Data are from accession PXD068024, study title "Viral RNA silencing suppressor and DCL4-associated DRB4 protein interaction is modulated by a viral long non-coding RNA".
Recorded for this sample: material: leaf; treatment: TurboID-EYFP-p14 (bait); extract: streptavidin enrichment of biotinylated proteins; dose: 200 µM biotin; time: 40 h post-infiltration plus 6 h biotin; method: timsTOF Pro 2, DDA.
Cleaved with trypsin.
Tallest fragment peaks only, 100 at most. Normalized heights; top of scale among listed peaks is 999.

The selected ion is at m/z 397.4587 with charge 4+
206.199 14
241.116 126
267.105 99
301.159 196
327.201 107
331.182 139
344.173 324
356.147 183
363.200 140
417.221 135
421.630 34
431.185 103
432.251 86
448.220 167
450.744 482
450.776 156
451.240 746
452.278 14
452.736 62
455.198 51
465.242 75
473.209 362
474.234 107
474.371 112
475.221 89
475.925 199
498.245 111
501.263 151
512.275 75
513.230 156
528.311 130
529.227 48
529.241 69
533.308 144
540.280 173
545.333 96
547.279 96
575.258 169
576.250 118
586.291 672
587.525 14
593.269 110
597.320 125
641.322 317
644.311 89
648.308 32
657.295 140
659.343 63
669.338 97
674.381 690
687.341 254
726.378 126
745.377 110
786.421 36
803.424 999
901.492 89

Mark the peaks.
b3: 301.16
b7(2+): 344.17
y3: 432.25
b9-18(2+): 448.22
y7(2+): 450.74
b5-18: 455.20
b5: 473.21
y8(2+): 501.26
b10-17(2+): 513.23
y4-17: 528.31
y4: 545.33
b6: 586.29
internal PEELK: 597.32
a7: 659.34
b7-18: 669.34
y5: 674.38
b7: 687.34
y6: 803.42

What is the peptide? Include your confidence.
GSRGDLTPEELKER [very high]

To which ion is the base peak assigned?
It is y6 at m/z 803.424: the last 6 residues (EELKER), charge 1+.

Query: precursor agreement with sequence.
Theoretical m/z = 397.4588, thus error = -0.2 ppm.

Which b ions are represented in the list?
b3, b5, b6 and b7.